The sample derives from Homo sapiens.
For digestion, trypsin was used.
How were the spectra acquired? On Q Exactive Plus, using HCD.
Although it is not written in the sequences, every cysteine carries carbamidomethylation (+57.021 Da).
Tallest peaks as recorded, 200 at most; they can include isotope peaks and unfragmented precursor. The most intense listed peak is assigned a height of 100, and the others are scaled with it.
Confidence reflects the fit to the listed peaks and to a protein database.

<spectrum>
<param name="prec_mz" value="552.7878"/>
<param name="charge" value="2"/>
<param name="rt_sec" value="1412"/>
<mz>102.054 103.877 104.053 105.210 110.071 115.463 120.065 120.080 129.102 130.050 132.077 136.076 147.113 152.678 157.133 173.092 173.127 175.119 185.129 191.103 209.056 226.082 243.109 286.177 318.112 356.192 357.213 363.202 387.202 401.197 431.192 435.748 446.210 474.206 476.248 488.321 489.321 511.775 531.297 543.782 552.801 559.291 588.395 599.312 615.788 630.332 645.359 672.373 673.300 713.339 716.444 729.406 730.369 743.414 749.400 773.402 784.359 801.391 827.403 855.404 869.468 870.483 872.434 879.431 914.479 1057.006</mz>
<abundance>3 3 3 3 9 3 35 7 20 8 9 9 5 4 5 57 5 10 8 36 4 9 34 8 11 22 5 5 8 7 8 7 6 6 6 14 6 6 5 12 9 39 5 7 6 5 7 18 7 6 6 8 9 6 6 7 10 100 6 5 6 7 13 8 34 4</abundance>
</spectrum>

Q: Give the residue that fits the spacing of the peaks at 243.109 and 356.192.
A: A difference of 113.083 is observed; it matches leucine or isoleucine (L/I), residue mass 113.084.

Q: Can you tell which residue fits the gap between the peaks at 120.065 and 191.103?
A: Gap 71.038: alanine (A), residue mass 71.037.

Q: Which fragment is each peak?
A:
y1 +T: 120.065
y2 +A: 191.103
b2 +NQ: 243.109
b3 +L: 356.192
b5 +KD: 599.312
b7 +MA: 801.391
b7++: 401.197
b8 +I: 914.479
y1-H2O: 102.054
y2-H2O: 173.092
y3-H2O: 286.177
y4-H2O: 357.213
b2-NH3: 226.082
b7-NH3: 784.359
a7: 773.402
precursor-H2O++: 543.782
int. AI-CO: 157.133
int. AI: 185.129
int. DMA: 318.112
int. KDMA: 446.210
immonium M: 104.053

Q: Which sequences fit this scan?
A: NQLKDMAIAT
Estimated probability: 99%
Other candidates: nothing close

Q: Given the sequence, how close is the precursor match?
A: Compared with the calculated m/z (552.7895), the error amounts to -3.1 ppm.

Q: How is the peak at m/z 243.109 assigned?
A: Identity of m/z 243.109: b2 - the first 2 residues (NQ), charge 1+.

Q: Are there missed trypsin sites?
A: 1, located after K4.

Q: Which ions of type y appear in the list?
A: y1 and y2.